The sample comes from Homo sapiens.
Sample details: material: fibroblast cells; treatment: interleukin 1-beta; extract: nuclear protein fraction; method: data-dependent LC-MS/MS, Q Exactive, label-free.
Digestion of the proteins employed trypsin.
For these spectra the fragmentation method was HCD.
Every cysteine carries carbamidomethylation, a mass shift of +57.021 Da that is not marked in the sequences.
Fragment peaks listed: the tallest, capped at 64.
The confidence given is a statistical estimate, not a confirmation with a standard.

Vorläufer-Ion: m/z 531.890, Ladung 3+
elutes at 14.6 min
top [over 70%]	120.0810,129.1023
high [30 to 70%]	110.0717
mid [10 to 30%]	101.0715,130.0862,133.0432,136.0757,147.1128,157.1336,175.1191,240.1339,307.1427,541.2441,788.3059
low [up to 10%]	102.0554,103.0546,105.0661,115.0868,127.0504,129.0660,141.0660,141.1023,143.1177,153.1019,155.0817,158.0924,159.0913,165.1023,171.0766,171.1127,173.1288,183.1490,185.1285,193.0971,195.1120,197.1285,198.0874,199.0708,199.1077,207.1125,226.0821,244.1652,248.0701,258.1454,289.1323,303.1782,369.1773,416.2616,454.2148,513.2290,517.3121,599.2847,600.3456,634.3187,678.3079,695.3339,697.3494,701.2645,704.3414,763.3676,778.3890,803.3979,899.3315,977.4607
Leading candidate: KEEGSFQSCSFCK
Assignment confidence: high
Other candidates: none
Calculated monoisotopic mass: 1592.6599 Da
Explained intensity: 54%
Cleavages seen: 7 of 12
Protein: Gremlin-1 (GREM1, O60565)
Residues: 133-145
Protein's organism: Homo sapiens
Precursor neutral mass: 1592.648 Da
Order taken from the database: K1-E2, E3-F6, S8-C9
Peak labels: [(101.07, "imm(Q)"), (102.06, "imm(E)"), (120.08, "imm(F)"), (129.10, "y(1)-H2O"), (130.09, "y(1)-NH3"), (133.04, "imm(C(cam))"), (147.11, "y(1)"), (240.13, "b(2)-H2O"), (258.15, "b(2)"), (289.13, "y(2)-H2O"), (307.14, "y(2)"), (369.18, "b(3)-H2O"), (454.21, "y(3)"), (513.23, "b(5)-H2O"), (541.24, "y(4)"), (678.31, "b(6)"), (788.31, "y(6)"), (899.33, "y(7)-NH3")]